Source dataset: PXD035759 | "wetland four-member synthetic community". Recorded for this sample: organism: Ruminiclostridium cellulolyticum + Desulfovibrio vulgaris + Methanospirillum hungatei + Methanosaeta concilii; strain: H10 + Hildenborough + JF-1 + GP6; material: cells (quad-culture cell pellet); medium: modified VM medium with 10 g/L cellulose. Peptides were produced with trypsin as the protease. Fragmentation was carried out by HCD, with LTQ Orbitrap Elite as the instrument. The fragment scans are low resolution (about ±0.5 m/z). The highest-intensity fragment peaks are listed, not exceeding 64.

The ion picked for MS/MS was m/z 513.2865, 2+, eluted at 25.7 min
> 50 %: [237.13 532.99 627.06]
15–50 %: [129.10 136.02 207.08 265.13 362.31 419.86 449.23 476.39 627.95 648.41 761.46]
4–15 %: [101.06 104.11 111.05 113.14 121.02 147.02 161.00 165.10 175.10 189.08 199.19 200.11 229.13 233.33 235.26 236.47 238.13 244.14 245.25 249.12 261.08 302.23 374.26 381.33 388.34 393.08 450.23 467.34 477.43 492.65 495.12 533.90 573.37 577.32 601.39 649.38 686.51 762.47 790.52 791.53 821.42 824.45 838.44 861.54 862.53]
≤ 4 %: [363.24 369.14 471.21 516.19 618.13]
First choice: TYIAKPYLG [highly likely]
Formula: C50H76N10O13; Intensity explained: 31%; Bond coverage: 4 of 8; From protein: Peptidase S1 and S6 chymotrypsin/Hap (Ccel_1890, B8I395); Protein positions: 422-430; Taxon: Ruminiclostridium cellulolyticum; Observed mass: 1024.558 Da; Specificity: one end was not made by the enzyme; Order not shown by the fragments: T1-Y2, A4-K5, P6-Y7, L8-G9
Fragment annotation: 136.02 = Y immonium, 189.08 = y(2), 237.13 = a(2), 265.13 = b(2), 381.33 = y(7)^2, 449.23 = y(4), 450.23 = y(4) 13C, 648.41 = y(6), 649.38 = y(6) 13C, 761.46 = y(7), 762.47 = y(7) 13C